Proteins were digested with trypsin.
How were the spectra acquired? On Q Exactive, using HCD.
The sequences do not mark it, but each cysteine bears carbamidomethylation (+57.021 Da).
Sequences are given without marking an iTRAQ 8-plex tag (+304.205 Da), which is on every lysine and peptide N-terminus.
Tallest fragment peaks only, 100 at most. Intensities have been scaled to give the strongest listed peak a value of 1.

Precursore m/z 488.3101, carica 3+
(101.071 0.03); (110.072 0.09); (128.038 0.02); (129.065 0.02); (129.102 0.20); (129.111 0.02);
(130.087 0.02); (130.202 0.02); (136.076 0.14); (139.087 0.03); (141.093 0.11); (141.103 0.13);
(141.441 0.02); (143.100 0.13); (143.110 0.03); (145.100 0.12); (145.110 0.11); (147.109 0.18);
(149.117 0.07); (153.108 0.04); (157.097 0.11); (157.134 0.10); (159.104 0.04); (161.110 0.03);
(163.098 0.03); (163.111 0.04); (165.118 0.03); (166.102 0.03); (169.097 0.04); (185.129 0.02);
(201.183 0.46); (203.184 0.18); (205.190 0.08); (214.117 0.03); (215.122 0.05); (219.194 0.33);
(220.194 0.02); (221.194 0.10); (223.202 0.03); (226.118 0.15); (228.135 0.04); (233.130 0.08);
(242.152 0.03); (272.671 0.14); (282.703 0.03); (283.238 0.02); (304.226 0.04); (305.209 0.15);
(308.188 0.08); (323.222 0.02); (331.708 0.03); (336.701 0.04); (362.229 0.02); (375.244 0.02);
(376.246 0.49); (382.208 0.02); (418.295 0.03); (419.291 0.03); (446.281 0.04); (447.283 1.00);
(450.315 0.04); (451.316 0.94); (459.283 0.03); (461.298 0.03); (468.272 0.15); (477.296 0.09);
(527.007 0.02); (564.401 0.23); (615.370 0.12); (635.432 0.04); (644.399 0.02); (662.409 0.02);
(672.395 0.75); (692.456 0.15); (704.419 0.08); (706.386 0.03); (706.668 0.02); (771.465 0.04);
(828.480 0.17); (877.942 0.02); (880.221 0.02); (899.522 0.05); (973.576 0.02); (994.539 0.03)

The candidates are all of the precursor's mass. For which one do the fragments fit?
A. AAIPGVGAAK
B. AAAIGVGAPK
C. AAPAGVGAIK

AAPAGVGAIK, listed as C.

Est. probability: 0.99
Ions assigned: 101.071 int. AG-CO; 129.065 int. AG; 129.102 int. GV-CO; 141.103 int. AP-CO; 157.097 int. GV; 157.134 int. AI-CO; 169.097 int. AP; 185.129 int. AI; 214.117 int. GVG; 226.118 int. PAG; 282.703 y2++; 305.209 tag ion; 376.246 b1+; 382.208 int. PAGVG; 419.291 a2+; 447.283 b2+; 451.316 y1+; 564.401 y2+; 615.370 b4+; 635.432 y3+; 644.399 a5+; 672.395 b5+; 692.456 y4+; 771.465 b6+; 828.480 b7+; 899.522 b8+